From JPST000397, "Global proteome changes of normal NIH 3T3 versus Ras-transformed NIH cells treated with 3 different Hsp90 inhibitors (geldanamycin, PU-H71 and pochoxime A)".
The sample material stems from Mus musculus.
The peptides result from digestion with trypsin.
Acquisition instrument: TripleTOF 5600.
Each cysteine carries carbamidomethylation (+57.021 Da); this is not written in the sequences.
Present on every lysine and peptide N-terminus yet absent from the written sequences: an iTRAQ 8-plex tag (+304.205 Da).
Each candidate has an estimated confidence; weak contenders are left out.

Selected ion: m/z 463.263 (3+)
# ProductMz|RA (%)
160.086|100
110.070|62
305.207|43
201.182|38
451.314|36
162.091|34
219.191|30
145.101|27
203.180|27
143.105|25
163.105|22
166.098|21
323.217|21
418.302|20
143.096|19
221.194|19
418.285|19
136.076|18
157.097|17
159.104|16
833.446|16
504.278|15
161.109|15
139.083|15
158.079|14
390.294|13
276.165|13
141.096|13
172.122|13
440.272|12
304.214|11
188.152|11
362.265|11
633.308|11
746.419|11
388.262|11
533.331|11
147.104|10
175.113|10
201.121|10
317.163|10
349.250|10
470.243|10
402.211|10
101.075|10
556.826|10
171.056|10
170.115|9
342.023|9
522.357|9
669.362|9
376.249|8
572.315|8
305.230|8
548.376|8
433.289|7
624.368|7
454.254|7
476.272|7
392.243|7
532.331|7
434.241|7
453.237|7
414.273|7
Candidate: IHSLEELSR
Match probability: 65%
Observed mass: 1386.767 Da
Annotated peaks:
504.28: y4
633.31: y5
317.16: y5++
746.42: y6
833.45: y7
418.30: b1
624.37: b3-H2O
390.29: a1
110.07: imm(H)